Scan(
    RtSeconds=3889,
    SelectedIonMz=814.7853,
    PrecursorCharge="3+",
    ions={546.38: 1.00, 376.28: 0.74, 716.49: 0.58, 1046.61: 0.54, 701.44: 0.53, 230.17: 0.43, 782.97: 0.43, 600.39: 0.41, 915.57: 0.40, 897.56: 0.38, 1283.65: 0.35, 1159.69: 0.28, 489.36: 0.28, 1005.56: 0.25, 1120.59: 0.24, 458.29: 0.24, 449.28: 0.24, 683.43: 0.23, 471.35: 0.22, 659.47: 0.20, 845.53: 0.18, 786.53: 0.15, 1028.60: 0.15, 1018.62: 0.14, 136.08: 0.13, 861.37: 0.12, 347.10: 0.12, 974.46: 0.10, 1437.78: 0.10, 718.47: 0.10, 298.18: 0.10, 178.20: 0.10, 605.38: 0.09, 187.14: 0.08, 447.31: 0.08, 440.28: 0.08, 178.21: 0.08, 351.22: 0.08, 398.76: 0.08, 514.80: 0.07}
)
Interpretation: K(tmt)IETITMIYDC(cam)EGLGLK(tmt) [0.95]
Monoisotopic mass: 2441.3316 Da
Error: +1.0 ppm
Backbone bonds with an ion: 14 of 16
Organism: Mus musculus
Measured neutral mass: 2441.334 Da
Stretches of unproven order: K1-I2, I5-T6
Assigned peaks:
m/z 376.28: y1
m/z 489.36: y2
m/z 546.38: y3
m/z 659.47: y4
m/z 716.49: y5
m/z 845.53: y6
m/z 1005.56: y7
m/z 1120.59: y8
m/z 1283.65: y9
m/z 471.35: b2
m/z 600.39: b3
m/z 701.44: b4
m/z 351.22: b4²⁺
m/z 915.57: b6
m/z 458.29: b6²⁺
m/z 1046.61: b7
m/z 1159.69: b8
m/z 1437.78: b10
m/z 683.43: b4-H2O
m/z 398.76: b5-H2O²⁺
m/z 897.56: b6-H2O
m/z 449.28: b6-H2O²⁺
m/z 1028.60: b7-H2O
m/z 514.80: b7-H2O²⁺
m/z 1018.62: a7
m/z 347.10: int(C(cam)EG)
m/z 136.08: immonium Y
m/z 230.17: cleaved tag

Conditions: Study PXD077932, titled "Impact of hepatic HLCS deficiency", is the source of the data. The sample was obtained from Mus musculus. The sample: run type: fraction series; material: liver; genotype: Hlcs floxed; time: 24 h fasted; tmt mix: eGFP-injected control and iCre-injected Hlcs liver knockout; fraction: 7. Digestion protease: trypsin. Spectra were acquired by HCD fragmentation; the instrument was Orbitrap Fusion Lumos.